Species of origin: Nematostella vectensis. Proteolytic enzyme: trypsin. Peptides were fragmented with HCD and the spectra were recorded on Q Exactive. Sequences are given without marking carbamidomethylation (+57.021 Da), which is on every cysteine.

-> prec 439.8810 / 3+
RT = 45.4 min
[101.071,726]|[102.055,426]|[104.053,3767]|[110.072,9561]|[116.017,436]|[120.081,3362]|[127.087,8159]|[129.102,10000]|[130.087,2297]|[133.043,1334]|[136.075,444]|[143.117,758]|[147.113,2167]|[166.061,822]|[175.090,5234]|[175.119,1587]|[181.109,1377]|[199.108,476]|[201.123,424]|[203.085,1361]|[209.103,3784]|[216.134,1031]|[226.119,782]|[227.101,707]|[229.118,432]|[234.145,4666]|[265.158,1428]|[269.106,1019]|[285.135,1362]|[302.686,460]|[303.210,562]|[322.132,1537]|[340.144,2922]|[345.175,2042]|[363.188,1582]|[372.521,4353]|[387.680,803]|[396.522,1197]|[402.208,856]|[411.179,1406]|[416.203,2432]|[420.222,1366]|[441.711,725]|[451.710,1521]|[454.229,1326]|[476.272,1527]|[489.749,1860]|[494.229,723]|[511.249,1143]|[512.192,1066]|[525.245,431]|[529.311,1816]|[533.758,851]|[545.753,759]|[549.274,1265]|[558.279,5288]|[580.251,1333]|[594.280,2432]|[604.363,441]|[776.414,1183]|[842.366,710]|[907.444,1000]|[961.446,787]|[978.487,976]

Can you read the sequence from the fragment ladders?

Precursor m/z 439.8810, charge 3+, neutral mass 1316.621 Da.

y series read C-terminus first; origin at water plus a proton (19.018):
y1 147.113: +128.095 = K
y2 234.145: +87.032 = S
y3 363.188: +129.043 = E
y4 476.272: +113.084 = L/I
y5 604.363: +128.091 = K
y7 776.414: +172.051 = a gap that fits D + G (order open)
y8 907.444: +131.030 = M
y9 978.487: +71.043 = A
MH+ - last y ion: 339.14 = a stretch that the mass alone does not identify

b series, N-terminal end first, starting from the mass of a proton (1.007):
b2 203.085: +202.078 = a gap that fits A + M, or D + S, or T + T (order open)
b3 340.144: +137.059 = H
b4 411.179: +71.035 = A
b? 842.366: +431.187 = a stretch that the mass alone does not identify

Partial sequence: <gap 202.078>HAM<gap 172.051>KLESK. Leu and Ile weigh the same, so both are written L.

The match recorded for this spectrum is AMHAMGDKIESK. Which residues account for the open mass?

202.078 Da is AM, whose residues add up to 202.078.
172.051 Da is GD, whose residues add up to 172.048.
Its calculated mass is 1316.622 Da, and the precursor gives 1316.621.

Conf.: firm
Annotation: 147.113 (y1); 234.145 (y2); 363.188 (y3); 476.272 (y4); 604.363 (y5); 302.686 (y5++); 776.414 (y7); 907.444 (y8); 454.229 (y8++); 978.487 (y9); 489.749 (y9++); 558.279 (y10++); 372.521 (y10+++); 416.203 (y11+++); 203.085 (b2); 340.144 (b3); 411.179 (b4); 842.366 (b8); 129.102 (y1-H2O); 130.087 (y1-NH3); 216.134 (y2-H2O); 345.175 (y3-H2O); 549.274 (y10-H2O++); 322.132 (b3-H2O); 175.090 (a2); 181.109 (int. HA-CO); 209.103 (int. HA); 269.106 (int. MH); 102.055 (immonium E); 104.053 (immonium M); 110.072 (immonium H)